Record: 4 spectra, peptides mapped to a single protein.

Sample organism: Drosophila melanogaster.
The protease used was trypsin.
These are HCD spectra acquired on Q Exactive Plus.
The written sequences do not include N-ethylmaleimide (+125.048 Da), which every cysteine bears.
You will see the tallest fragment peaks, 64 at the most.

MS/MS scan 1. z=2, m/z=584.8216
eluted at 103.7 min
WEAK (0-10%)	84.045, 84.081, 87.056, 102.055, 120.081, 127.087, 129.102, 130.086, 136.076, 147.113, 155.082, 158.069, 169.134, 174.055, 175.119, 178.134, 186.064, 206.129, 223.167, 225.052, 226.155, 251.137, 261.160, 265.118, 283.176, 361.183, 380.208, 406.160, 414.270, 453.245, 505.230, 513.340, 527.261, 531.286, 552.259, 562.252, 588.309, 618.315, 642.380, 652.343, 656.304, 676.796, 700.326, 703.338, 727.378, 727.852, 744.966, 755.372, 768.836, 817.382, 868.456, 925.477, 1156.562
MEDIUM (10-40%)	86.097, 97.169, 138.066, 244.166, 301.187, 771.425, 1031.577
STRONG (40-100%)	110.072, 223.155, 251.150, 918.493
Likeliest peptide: HIFEEVIGPK
Confidence: 99%
Other candidates: n/a
Ions assigned:
147.113: y1
244.166: y2
301.187: y3
414.270: y4
513.340: y5
642.380: y6
771.425: y7
918.493: y8
1031.577: y9
251.150: b2
527.261: b4
656.304: b5
755.372: b6
868.456: b7
925.477: b8
129.102: y1-18
130.086: y1-17
226.155: y2-18
283.176: y3-18
380.208: b3-18
223.155: a2
727.378: a6
127.087: int(GP-28)
155.082: int(GP)
261.160: int(IF)
406.160: int(FEE)
505.230: int(FEEV)
84.045: imm. E-18
84.081: imm. K-17
86.097: imm. L/I
102.055: imm. E
110.072: imm. H
120.081: imm. F

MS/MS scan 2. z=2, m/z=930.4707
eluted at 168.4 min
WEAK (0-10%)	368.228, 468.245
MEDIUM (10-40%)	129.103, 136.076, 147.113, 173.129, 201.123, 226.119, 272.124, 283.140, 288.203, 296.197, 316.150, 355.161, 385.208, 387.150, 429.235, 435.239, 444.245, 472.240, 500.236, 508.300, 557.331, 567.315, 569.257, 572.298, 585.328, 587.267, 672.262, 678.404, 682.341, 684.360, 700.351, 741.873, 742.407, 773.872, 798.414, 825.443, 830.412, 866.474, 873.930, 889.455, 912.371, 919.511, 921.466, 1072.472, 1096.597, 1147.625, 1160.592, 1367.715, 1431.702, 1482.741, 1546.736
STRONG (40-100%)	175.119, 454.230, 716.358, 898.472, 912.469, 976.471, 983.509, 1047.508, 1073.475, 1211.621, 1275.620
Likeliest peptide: ISIDGVDIASM[Oxidation]GLHM[Oxidation]LR
Confidence: 99%
Other candidates: n/a
Ions assigned:
175.119: y1
288.203: y2
435.239: y3
572.298: y4
742.407: y6
976.471: y8
1047.508: y9
1160.592: y10
1275.620: y11
1431.702: y13
716.358: y13(2+)
1546.736: y14
773.872: y14(2+)
830.412: y15(2+)
873.930: y16(2+)
201.123: b2
429.235: b4
585.328: b6
700.351: b7
508.300: y4-64
678.404: y6-64
825.443: y7-64
912.469: y8-64
983.509: y9-64
1096.597: y10-64
1211.621: y11-64
1367.715: y13-64
684.360: y13-64(2+)
1482.741: y14-64
741.873: y14-64(2+)
798.414: y15-64(2+)
296.197: b3-18
468.245: b5-18
567.315: b6-18
682.341: b7-18
173.129: a2
557.331: a6
898.472: parent-64(2+)
921.466: parent-18(2+)
272.124: int(DGV)
316.150: int(SID)
385.208: int(IDGV)
387.150: int(DGVD)

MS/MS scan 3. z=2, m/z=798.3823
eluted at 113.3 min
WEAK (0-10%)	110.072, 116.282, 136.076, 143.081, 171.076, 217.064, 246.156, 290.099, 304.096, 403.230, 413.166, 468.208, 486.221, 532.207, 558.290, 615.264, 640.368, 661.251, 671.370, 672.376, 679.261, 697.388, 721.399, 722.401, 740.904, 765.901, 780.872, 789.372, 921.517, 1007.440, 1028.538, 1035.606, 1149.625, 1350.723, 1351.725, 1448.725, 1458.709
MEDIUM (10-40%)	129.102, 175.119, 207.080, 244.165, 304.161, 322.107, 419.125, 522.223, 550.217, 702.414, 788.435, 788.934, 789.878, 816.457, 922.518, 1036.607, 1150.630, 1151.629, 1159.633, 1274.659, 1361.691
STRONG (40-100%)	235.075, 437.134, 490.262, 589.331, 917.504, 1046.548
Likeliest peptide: M[Oxidation]SSDIETNIVSVER
Confidence: 99%
Other candidates: n/a
Ions assigned:
175.119: y1
304.161: y2
403.230: y3
490.262: y4
589.331: y5
702.414: y6
816.457: y7
917.504: y8
1046.548: y9
1159.633: y10
1274.659: y11
1361.691: y12
1448.725: y13
235.075: b2
322.107: b3
437.134: b4
550.217: b5
679.261: b6
1007.440: b9
1028.538: y9-18
171.076: b2-64
217.064: b2-18
304.096: b3-18
419.125: b4-18
486.221: b5-64
532.207: b5-18
615.264: b6-64
661.251: b6-18
207.080: a2
522.223: a5
789.372: parent-18(2+)
290.099: int(SSD)

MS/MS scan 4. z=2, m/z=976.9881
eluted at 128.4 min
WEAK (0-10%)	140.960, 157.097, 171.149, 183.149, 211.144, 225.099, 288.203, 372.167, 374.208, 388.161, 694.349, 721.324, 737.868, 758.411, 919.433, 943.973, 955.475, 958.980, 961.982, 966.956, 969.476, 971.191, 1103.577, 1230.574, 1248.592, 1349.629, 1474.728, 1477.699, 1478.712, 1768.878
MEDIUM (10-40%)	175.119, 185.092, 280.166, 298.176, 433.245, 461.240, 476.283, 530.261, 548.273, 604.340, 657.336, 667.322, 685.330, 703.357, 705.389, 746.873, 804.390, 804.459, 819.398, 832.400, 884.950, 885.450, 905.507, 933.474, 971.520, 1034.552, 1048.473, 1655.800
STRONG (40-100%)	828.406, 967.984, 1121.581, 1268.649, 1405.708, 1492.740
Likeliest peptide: SPIYSHFSETVTGASTIR
Confidence: 99%
Other candidates: n/a
Ions assigned:
175.119: y1
288.203: y2
476.283: y4
604.340: y6
705.389: y7
804.459: y8
905.507: y9
1034.552: y10
1121.581: y11
1268.649: y12
1405.708: y13
703.357: y13(2+)
1492.740: y14
746.873: y14(2+)
1655.800: y15
828.406: y15(2+)
1768.878: y16
884.950: y16(2+)
933.474: y17(2+)
185.092: b2
298.176: b3
461.240: b4
548.273: b5
685.330: b6
832.400: b7
919.433: b8
1048.473: b9
1248.592: b11
1349.629: b12
1477.699: b14
1103.577: y11-18
694.349: y13-18(2+)
1474.728: y14-18
737.868: y14-18(2+)
819.398: y15-18(2+)
280.166: b3-18
530.261: b5-18
667.322: b6-18
1230.574: b11-18
157.097: a2
433.245: a4
657.336: a6
967.984: parent-18(2+)
183.149: int(PI-28)
211.144: int(PI)
225.099: int(SH)
372.167: int(SHF)
374.208: int(PIY)
388.161: int(YSH)
885.450: y16(2+) isotope
1478.712: b14 isotope

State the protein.
ABC-type glutathione-S-conjugate transporter (MRP, Q7KTC0).